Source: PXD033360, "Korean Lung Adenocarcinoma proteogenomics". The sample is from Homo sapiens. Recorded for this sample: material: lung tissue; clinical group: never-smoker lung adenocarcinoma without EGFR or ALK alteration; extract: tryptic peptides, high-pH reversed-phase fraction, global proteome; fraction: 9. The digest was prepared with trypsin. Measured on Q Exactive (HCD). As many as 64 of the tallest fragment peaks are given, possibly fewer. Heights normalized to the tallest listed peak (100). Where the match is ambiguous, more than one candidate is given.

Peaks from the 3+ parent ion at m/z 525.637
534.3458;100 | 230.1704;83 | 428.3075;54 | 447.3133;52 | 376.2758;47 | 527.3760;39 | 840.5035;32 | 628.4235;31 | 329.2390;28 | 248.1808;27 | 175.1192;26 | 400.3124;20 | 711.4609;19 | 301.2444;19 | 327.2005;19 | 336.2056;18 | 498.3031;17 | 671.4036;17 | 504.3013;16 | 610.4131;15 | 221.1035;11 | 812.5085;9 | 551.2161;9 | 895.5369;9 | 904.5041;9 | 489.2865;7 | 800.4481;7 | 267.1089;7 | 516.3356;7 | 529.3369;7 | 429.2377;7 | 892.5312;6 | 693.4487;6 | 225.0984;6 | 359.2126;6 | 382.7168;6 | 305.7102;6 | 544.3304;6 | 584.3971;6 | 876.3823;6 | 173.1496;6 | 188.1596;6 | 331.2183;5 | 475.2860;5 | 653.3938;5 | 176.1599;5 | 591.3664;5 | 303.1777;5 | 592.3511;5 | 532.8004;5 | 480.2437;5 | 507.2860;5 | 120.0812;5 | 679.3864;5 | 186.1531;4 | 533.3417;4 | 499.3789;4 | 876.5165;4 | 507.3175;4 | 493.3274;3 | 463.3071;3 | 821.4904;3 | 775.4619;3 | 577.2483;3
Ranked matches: {"[TMT6plex]-VVVTM[Oxidation]EHSAK[TMT6plex]": "99%"}
Mods: a TMT 6/10/11-plex tag on the N-terminus, oxidation on M5 and a TMT 6/10/11-plex tag on K10
Elemental formula: C63[13C]8H121N15[15N]2O20S
Calculated monoisotopic mass: 1573.8904 Da
Matched intensity: 71%
Protein match: Succinyl-CoA:3-ketoacid coenzyme A transferase 1, mitochondrial (OXCT1, P55809)
Explained peaks: internal HS 225.0984 | cleaved tag 230.1704 | internal EH 267.1089 | a1 301.2444 | y4-18(2+) 327.2005 | b1 329.2390 | y4(2+) 336.2056 | y1 376.2758 | a2 400.3124 | b2 428.3075 | y2 447.3133 | a3 499.3789 | parent-64(3+) 504.3013 | y3-18 516.3356 | b3 527.3760 | y3 534.3458 | b4-18 610.4131 | b4 628.4235 | y4-18 653.3938 | y4 671.4036 | b5-64 711.4609 | b5 775.4619 | y5 800.4481 | b6-64 840.5035 | b6 904.5041